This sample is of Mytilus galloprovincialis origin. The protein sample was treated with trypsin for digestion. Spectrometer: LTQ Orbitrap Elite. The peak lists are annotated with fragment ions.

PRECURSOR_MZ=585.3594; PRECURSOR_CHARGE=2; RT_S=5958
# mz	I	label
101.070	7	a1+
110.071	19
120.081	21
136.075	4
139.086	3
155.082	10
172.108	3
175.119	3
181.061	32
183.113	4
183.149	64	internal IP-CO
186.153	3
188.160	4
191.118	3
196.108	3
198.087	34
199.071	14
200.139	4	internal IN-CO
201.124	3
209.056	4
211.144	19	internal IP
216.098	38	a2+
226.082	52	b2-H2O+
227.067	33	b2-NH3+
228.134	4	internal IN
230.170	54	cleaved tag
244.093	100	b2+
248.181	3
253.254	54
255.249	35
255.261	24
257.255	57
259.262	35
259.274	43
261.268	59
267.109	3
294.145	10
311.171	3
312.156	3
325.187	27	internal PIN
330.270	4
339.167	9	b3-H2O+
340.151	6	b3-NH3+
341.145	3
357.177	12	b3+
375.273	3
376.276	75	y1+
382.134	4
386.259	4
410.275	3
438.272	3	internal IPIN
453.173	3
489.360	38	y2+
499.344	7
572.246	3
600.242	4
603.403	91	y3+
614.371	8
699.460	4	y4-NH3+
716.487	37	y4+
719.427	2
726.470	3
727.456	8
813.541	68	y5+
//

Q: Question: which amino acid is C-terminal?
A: Lysine, K.

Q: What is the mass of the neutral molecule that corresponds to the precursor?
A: It comes to 1168.704 Da, via (m/z − 1.00728) × 2.

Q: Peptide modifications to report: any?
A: The answer is yes: a TMT 6/10/11-plex tag on K8.

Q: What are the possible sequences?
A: QDIPINIK[TMT6plex] (0.99)

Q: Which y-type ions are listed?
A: y1, y2, y3, y4 and y5.